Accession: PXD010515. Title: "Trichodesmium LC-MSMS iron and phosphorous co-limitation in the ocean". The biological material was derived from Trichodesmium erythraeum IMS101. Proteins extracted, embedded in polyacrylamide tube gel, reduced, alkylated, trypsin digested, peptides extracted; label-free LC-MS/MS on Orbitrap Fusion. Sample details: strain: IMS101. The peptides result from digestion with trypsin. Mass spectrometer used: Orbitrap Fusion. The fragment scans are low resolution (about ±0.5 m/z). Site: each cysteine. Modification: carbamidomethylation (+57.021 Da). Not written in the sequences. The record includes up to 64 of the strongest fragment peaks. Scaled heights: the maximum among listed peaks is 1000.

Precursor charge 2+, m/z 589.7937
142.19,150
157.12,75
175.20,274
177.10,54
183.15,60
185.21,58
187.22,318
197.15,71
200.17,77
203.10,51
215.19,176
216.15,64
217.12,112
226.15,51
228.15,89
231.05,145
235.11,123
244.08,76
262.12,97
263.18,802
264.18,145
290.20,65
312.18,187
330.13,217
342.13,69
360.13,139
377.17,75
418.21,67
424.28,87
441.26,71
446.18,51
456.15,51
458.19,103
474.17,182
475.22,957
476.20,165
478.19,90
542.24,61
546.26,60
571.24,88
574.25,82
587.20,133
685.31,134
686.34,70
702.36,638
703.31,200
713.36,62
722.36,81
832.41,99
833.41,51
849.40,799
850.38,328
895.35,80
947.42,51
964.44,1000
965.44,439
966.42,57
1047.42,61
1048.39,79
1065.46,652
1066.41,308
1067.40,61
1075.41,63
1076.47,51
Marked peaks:
* 175.20 = y1
* 290.20 = y2
* 418.21 = y3
* 475.22 = y4
* 702.36 = y6
* 849.40 = y7
* 964.44 = y8
* 1065.46 = y9
* 215.19 = b2
* 330.13 = b3
* 157.12 = y1-H2O
* 458.19 = y4-NH3
* 571.24 = y5-NH3
* 685.31 = y6-NH3
* 832.41 = y7-NH3
* 947.42 = y8-NH3
* 1047.42 = y9-H2O
* 1048.39 = y9-NH3
* 197.15 = b2-H2O
* 312.18 = b3-H2O
* 574.25 = b5-NH3
* 187.22 = a2
* 476.20 = y4+i
* 703.31 = y6+i
* 833.41 = y7-NH3+i
* 850.38 = y7+i
* 965.44 = y8+i
* 1066.41 = y9+i
Shortlist:
1. ITDFNIGQDR (0.99)
Matched intensity: 67% | Bonds covered: 8 of 9 | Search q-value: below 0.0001 | Observed mass: 1177.573 Da | Order taken from the database: N5-I6